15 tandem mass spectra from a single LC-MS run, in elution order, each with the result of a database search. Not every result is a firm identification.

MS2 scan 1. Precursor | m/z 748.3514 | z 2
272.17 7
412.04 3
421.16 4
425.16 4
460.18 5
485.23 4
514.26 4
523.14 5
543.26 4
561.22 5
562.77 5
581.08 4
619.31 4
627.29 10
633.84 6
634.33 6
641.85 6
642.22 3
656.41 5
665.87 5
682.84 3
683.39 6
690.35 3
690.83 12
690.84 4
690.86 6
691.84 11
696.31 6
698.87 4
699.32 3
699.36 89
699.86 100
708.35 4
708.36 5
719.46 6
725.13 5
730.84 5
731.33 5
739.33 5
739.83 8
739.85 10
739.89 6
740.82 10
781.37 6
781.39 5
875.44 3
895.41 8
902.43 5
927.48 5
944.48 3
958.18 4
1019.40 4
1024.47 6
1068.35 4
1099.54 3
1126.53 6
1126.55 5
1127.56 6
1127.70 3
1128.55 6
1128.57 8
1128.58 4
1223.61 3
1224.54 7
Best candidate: DKVEENSVRS(ph)PR (0.90); DKVEENS(ph)VRSPR (0.05)
The site of the modification is ambiguous.
Mods: phosphorylation on S10 | Molecular formula: C57H99N20O25P | Protein's organism: Homo sapiens
Assigned peaks (top candidate): 272.17 y2, 781.37 y6, 895.41 y7, 1024.47 y8, 690.84 y11 2+, 1224.54 b10, 421.16 y3-H2O, 683.39 y6-H3PO4, 641.85 y11-H3PO4 2+, 1126.55 b10-H3PO4, 1223.61 b11-H3PO4, 699.36 p-H3PO4 2+, 739.83 p-NH3 2+, 699.86 p-H3PO4 2+ 13C, 1127.56 b10-H3PO4 13C, 1128.57 b10-H3PO4 13C2

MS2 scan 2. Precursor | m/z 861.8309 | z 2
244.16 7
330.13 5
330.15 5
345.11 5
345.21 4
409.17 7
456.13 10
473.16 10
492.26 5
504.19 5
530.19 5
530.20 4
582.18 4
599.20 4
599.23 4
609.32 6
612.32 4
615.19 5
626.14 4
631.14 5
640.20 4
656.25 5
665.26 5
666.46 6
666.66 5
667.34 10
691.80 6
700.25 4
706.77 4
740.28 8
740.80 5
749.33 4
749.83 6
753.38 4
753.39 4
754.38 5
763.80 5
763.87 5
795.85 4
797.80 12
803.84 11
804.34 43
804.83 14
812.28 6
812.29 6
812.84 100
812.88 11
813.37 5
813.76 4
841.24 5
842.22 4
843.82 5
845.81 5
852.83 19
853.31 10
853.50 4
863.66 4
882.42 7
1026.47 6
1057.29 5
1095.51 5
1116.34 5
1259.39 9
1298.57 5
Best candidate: GADNDGS(ph)GSESGYTTPK (0.90); GADNDGSGS(ph)ESGYTTPK (0.10)
The site of the modification is ambiguous.
Mods: phosphorylation on S7 | Molecular formula: C65H100N19O34P | Protein's organism: Homo sapiens
Assigned peaks (top candidate): 244.16 y2, 345.21 y3, 609.32 y5, 753.38 y7, 882.42 y8, 1026.47 y10, 740.28 y14 2+, 797.80 y15 2+, 473.16 b5, 530.19 b6, 841.24 b9, 1057.29 b11, 1095.51 y11-H3PO4, 456.13 b5-NH3, 599.20 b7-H3PO4, 1259.39 b13-H2O, 812.84 p-H3PO4 2+, 852.83 p-H2O 2+, 853.31 p-NH3 2+, 409.17 SGYT internal

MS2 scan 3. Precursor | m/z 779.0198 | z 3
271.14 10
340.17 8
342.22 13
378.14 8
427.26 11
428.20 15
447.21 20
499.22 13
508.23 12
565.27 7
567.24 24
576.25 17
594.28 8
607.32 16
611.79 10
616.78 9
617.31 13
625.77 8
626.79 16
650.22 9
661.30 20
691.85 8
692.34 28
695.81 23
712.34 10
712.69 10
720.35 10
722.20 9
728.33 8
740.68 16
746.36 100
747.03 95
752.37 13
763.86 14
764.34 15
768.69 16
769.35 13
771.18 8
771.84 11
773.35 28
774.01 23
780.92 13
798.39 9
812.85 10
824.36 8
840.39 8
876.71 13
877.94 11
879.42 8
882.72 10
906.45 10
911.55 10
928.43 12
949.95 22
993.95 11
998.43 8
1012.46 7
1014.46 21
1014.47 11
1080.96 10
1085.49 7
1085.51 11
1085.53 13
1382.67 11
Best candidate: RNS(ph)RTEEPTVASESVENGHR (0.85); RNSRT(ph)EEPTVASESVENGHR (0.15)
The site of the modification is ambiguous.
Mods: phosphorylation on S3 | Molecular formula: C89H148N33O39P | Protein's organism: Homo sapiens
Assigned peaks (top candidate): 798.39 y7, 1014.46 y9, 1085.51 y10, 1382.67 y13, 691.85 y13 2+, 824.36 b6, 576.25 b9 2+, 625.77 b10 2+, 661.30 b11 2+, 769.35 b13 2+, 812.85 b14 2+, 1012.46 b18 2+, 1080.96 b19 2+, 594.28 y5-H2O, 499.22 y9-NH3 2+, 340.17 b3-H3PO4, 428.20 b7-H3PO4 2+, 567.24 b9-H2O 2+, 616.78 b10-H2O 2+, 695.81 b12-H2O 2+, 720.35 b13-H3PO4 2+, 763.86 b14-H3PO4 2+, 746.36 p-H3PO4 3+, 773.35 p-NH3 3+

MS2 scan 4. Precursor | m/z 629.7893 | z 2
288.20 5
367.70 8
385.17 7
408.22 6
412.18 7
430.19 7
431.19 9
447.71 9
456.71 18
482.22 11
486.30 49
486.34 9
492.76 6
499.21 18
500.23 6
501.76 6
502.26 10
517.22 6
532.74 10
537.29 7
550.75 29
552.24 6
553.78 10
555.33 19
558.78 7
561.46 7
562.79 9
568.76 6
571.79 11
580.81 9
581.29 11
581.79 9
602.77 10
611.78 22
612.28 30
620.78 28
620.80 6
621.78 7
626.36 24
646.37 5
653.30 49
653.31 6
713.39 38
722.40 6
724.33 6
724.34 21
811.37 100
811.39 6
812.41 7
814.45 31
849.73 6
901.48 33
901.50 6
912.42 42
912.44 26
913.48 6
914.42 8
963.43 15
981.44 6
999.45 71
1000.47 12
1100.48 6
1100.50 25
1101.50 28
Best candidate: SATSTSAS(ph)PTLR (0.99)
Mods: phosphorylation on S8 | Molecular formula: C47H84N15O23P | Protein's organism: Homo sapiens
Assigned peaks: 288.20 y2, 486.30 y4, 653.30 y5, 724.34 y6, 811.37 y7, 912.42 y8, 456.71 y8 2+, 999.45 y9, 500.23 y9 2+, 1100.50 y10, 550.75 y10 2+, 555.33 y5-H3PO4, 626.36 y6-H3PO4, 713.39 y7-H3PO4, 447.71 y8-H2O 2+, 901.48 y9-H3PO4, 981.44 y9-H2O, 537.29 y11-H3PO4 2+, 430.19 b5-H2O, 517.22 b6-H2O, 580.81 p-H3PO4 2+, 620.78 p-H2O 2+, 1101.50 y10 13C

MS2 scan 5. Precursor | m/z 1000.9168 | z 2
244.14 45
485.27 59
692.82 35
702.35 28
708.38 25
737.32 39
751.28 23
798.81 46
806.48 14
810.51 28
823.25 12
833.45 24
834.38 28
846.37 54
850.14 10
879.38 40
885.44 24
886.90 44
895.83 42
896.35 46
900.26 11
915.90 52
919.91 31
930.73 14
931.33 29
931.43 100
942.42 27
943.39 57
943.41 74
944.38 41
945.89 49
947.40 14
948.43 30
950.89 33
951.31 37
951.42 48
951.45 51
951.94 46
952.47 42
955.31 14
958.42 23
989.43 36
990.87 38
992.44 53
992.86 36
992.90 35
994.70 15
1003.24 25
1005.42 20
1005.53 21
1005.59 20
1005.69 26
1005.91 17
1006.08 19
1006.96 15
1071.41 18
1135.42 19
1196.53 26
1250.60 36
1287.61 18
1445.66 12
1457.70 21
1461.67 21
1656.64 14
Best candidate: LPQSSSSESS(ph)PPSPQPT(ph)K (0.15); LPQS(ph)SSSESSPPSPQPT(ph)K (0.10); LPQSSSS(ph)ESSPPSPQPT(ph)K (0.05); LPQSSSSES(ph)SPPSPQPT(ph)K (0.05)
The site of the modification is ambiguous.
Assigned peaks (top candidate): 737.32 y6, 834.38 y7, 931.43 y8, 944.38 y17 2+, 833.45 y8-H3PO4, 951.94 p-H3PO4 2+

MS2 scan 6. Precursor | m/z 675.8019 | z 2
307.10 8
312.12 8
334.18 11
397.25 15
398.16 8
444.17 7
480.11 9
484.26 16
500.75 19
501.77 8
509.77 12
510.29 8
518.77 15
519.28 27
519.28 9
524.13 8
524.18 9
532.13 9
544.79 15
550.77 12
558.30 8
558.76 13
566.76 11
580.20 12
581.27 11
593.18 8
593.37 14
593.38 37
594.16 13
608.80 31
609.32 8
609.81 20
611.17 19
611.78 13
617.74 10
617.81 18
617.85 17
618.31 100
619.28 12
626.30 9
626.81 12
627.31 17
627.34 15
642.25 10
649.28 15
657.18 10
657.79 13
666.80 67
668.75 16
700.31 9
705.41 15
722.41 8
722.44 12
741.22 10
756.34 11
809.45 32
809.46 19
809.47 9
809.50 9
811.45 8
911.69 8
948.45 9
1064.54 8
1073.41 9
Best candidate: ESS(ph)GTSEPVHLK (0.85); ES(ph)SGTSEPVHLK (0.10)
The site of the modification is ambiguous.
Mods: phosphorylation on S3 | Molecular formula: C53H88N15O24P | Protein's organism: Homo sapiens
Assigned peaks (top candidate): 397.25 y3, 593.38 y5, 722.41 y6, 809.45 y7, 484.26 y9 2+, 518.77 y10-H3PO4 2+, 558.76 y10-H2O 2+, 444.17 b5-H3PO4, 524.13 b5-H2O, 611.17 b6-H2O, 1073.41 b10-H2O, 626.81 p-H3PO4 2+, 666.80 p-H2O 2+, 334.18 PVH internal, 627.31 p-H3PO4 2+ 13C

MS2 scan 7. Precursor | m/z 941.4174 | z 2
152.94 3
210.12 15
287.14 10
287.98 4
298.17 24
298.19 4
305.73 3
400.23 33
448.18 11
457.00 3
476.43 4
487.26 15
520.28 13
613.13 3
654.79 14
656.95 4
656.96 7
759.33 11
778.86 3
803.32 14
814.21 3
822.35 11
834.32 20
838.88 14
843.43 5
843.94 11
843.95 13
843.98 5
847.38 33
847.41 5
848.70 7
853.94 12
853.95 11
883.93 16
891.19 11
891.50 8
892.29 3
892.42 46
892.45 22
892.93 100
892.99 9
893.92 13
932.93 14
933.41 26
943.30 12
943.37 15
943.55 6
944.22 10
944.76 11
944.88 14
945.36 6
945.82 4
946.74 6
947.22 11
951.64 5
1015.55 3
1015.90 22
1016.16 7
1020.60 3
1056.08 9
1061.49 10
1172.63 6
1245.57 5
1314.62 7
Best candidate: STPLAS(ph)PSPS(ph)PGRSPQR (0.35); STPLAS(ph)PSPSPGRS(ph)PQR (0.20); S(ph)TPLASPSPS(ph)PGRSPQR (0.10); STPLASPS(ph)PS(ph)PGRSPQR (0.05)
The site of the modification is ambiguous.
Assigned peaks (top candidate): 400.23 y3, 487.26 y4, 1061.49 y9, 1245.57 y11, 847.38 y15 2+, 1314.62 y12-H3PO4, 803.32 b8-H2O, 892.42 p-H3PO4 2+

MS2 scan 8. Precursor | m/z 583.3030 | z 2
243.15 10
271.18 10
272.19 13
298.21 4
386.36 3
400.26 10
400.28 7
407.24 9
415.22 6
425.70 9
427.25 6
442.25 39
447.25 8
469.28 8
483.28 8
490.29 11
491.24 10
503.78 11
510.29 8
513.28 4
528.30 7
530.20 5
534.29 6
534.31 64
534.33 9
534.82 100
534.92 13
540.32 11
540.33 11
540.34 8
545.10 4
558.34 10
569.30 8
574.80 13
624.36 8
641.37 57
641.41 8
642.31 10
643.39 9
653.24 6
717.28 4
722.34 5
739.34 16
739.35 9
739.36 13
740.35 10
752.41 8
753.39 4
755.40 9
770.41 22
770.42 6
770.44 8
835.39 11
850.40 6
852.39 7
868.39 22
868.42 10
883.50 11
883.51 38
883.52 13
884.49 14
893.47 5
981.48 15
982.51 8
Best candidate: ALLETAS(ph)PRK (0.95)
Mods: phosphorylation on S7 | Molecular formula: C47H85N14O18P | Protein's organism: Homo sapiens
Assigned peaks: 400.26 y3, 739.35 y6, 868.39 y7, 981.48 y8, 491.24 y8 2+, 298.21 b3, 427.25 b4, 528.30 b5, 469.28 y4-H3PO4, 540.33 y5-H3PO4, 641.37 y6-H3PO4, 722.34 y6-NH3, 770.41 y7-H3PO4, 850.40 y7-H2O, 425.70 y7-H2O 2+, 883.50 y8-H3PO4, 442.25 y8-H3PO4 2+, 510.29 b5-H2O, 534.31 p-H3PO4 2+, 415.22 LETA internal

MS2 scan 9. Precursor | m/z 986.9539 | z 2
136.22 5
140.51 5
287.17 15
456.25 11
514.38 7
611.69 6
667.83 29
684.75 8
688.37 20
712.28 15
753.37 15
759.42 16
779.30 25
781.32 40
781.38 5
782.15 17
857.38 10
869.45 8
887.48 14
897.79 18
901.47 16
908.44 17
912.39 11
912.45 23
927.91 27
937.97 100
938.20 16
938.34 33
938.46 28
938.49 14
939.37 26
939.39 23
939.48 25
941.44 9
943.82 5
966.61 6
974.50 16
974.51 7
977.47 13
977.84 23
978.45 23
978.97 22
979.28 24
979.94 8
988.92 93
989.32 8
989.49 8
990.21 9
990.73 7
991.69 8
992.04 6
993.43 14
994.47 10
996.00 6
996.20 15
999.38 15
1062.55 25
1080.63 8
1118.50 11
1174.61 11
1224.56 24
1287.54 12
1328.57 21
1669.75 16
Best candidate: SAKS(ph)EESLSSQASGAGLQR (0.50); SAKSEES(ph)LSSQASGAGLQR (0.30); S(ph)AKSEESLSSQASGAGLQR (0.05)
The site of the modification is ambiguous.
Protein's organism: Homo sapiens
Assigned peaks (top candidate): 688.37 y7, 759.42 y8, 887.48 y9, 974.50 y10, 1174.61 y12, 287.17 b3, 912.39 b8, 456.25 y4-NH3, 869.45 y9-H2O, 937.97 p-H3PO4 2+, 978.45 p-NH3 2+

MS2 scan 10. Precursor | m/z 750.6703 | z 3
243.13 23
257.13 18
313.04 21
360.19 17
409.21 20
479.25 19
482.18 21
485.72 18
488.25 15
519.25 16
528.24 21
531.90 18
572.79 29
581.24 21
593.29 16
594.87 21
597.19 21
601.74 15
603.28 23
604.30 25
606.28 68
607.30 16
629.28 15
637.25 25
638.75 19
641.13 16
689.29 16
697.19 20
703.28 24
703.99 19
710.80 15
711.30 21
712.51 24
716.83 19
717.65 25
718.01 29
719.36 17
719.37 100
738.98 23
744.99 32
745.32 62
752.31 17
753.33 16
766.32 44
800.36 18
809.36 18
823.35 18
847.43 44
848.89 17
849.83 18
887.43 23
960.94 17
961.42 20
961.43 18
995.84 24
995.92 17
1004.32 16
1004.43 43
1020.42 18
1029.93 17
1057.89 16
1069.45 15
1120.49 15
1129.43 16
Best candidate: LESAIHS(ph)PMNDQQISQESR (0.85); LES(ph)AIHSPMNDQQISQESR (0.05)
The site of the modification is ambiguous.
Mods: phosphorylation on S7 | Molecular formula: C88H145N28O37PS | Protein's organism: Homo sapiens
Assigned peaks (top candidate): 519.25 y4, 606.28 y5, 719.37 y6, 360.19 y6 2+, 847.43 y7, 488.25 y8 2+, 716.83 y12 2+, 1004.43 y17 2+, 243.13 b2, 766.32 b13 2+, 479.25 y8-H2O 2+, 995.92 y17-NH3 2+, 409.21 b8-H3PO4 2+, 1029.93 b18-NH3 2+, 718.01 p-H3PO4 3+, 744.99 p-NH3 3+, 745.32 p-NH3 3+ 13C

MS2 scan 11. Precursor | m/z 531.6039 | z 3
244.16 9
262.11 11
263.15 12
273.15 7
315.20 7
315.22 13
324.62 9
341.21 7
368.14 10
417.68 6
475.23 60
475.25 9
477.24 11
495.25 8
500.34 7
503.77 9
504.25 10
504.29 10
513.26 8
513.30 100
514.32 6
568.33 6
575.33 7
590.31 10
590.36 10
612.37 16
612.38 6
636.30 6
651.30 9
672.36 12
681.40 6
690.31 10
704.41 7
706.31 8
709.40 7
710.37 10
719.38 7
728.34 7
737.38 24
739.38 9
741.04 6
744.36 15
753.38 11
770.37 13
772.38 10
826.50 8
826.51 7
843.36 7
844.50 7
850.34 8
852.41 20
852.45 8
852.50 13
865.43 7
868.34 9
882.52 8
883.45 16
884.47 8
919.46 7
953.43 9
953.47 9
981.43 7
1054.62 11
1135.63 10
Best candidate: SSGKT(ph)PETLVPTAPK (0.85); SS(ph)GKTPETLVPTAPK (0.10)
The site of the modification is ambiguous.
Mods: phosphorylation on T5 | Molecular formula: C66H114N17O26P | Protein's organism: Homo sapiens
Assigned peaks (top candidate): 244.16 y2, 315.20 y3, 513.30 y5, 612.37 y6, 826.50 y8, 753.38 y14 2+, 868.34 b8, 981.43 b9, 1135.63 y11-H3PO4, 568.33 y11-H3PO4 2+, 672.36 y12-H2O 2+, 704.41 y14-H3PO4 2+, 744.36 y14-H2O 2+, 770.37 b8-H3PO4, 850.34 b8-H2O, 883.45 b9-H3PO4, 953.43 a9, 273.15 SGK internal

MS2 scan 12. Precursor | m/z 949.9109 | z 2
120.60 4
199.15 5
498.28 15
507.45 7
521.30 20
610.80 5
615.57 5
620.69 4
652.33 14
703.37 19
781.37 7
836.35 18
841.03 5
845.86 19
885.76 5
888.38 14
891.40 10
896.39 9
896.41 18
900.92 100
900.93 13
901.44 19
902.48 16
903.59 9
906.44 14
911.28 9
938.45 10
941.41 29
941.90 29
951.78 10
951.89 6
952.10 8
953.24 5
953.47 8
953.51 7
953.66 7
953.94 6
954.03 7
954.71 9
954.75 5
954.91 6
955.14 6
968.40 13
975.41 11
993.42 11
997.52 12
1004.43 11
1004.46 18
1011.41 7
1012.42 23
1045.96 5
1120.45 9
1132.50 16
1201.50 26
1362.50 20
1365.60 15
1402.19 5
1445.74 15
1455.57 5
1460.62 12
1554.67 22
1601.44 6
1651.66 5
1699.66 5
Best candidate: (pyro)-QPSKLDEDDSC(cam)SLLT(ph)K (0.50); (pyro)-QPSKLDEDDSC(cam)S(ph)LLTK (0.20); (pyro)-QPSKLDEDDS(ph)C(cam)SLLTK (0.15)
The site of the modification is ambiguous.
Protein's organism: Homo sapiens
Assigned peaks (top candidate): 888.38 y7, 1362.50 y11, 845.86 y14 2+, 652.33 b6, 781.37 b7, 896.39 b8, 1011.41 b9, 703.37 y6-H3PO4, 993.42 b9-H2O, 1554.67 b14-NH3, 900.92 p-H3PO4 2+

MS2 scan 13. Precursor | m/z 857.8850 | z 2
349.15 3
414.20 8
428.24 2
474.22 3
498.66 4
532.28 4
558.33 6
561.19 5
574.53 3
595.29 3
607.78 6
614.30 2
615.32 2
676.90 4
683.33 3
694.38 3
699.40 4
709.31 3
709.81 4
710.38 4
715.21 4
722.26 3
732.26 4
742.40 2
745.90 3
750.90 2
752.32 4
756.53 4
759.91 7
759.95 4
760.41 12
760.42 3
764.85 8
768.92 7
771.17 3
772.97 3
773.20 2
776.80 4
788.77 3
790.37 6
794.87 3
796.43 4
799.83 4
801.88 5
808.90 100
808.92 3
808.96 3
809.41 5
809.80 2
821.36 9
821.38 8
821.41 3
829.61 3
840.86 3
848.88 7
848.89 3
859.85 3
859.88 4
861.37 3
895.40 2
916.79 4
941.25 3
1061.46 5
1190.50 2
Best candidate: GEIGGLSLS(ph)PS(ph)PERR (0.50); GEIGGLS(ph)LSPS(ph)PERR (0.05)
The site of the modification is ambiguous.
Assigned peaks (top candidate): 821.36 y6, 764.85 y13 2+, 414.20 b5, 796.43 b9-H3PO4, 808.90 p-H3PO4 2+, 848.88 p-H2O 2+

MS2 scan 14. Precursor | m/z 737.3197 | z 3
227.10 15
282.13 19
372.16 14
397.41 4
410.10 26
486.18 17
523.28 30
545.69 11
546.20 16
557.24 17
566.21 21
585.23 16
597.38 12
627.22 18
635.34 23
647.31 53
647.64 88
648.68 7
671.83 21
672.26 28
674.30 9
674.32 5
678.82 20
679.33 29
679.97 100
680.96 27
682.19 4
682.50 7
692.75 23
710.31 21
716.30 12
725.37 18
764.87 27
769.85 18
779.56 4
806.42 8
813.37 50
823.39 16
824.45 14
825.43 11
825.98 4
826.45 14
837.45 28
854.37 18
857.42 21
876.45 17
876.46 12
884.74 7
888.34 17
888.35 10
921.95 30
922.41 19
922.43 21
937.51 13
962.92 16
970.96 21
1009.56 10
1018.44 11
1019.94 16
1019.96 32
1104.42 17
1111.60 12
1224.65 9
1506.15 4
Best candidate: GDPEWSSETDALVGSRLS(ph)HS (0.45); GDPEWSSETDALVGS(ph)RLSHS (0.35); GDPEWSSETDALVGSRLSHS(ph) (0.15)
The site of the modification is ambiguous.
Protein's organism: Homo sapiens
Assigned peaks (top candidate): 410.10 y3, 922.41 y8, 769.85 y14 2+, 813.37 y15 2+, 679.97 y18 3+, 585.23 b5, 672.26 b6, 888.34 b8, 1104.42 b10, 725.37 y7-H3PO4, 824.45 y8-H3PO4, 937.51 y9-H3PO4, 1224.65 y12-H3PO4, 857.42 y16-H3PO4 2+, 921.95 y17-H3PO4 2+, 557.24 a5

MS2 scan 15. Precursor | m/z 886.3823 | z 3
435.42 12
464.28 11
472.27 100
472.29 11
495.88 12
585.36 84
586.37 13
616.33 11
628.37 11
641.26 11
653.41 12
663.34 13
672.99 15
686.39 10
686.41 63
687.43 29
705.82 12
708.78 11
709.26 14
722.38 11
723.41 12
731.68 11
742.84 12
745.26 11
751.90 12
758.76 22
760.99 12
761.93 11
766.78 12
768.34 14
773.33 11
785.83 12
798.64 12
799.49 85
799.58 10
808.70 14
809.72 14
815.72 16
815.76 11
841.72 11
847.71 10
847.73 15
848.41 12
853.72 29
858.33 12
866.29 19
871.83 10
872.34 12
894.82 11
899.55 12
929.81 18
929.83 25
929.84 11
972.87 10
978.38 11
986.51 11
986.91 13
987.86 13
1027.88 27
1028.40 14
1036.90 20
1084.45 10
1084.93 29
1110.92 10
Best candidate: ALSS(ph)LHGDDQDS(ph)EDEVLTIPEVK (0.35); ALS(ph)SLHGDDQDS(ph)EDEVLTIPEVK (0.25); ALS(ph)S(ph)LHGDDQDSEDEVLTIPEVK (0.25)
The site of the modification is ambiguous.
Protein's organism: Homo sapiens
Assigned peaks (top candidate): 472.27 y4, 585.36 y5, 686.41 y6, 799.49 y7, 815.76 b14 2+, 929.83 b16 2+, 1036.90 b18 2+, 768.34 y13-H2O 2+, 709.26 b13-H3PO4 2+, 766.78 b14-H3PO4 2+, 1027.88 b18-H2O 2+, 1028.40 b18-NH3 2+, 1084.93 b19-NH3 2+, 853.72 p-H3PO4 3+

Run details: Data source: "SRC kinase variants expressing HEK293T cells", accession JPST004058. The sample was prepared from Homo sapiens. Experimental condition: strain: HEK293T; material: cell lysate; extract: TiO2 phosphopeptide enrichment; genotype: GFP only (control). Peptides were produced with trypsin as the protease.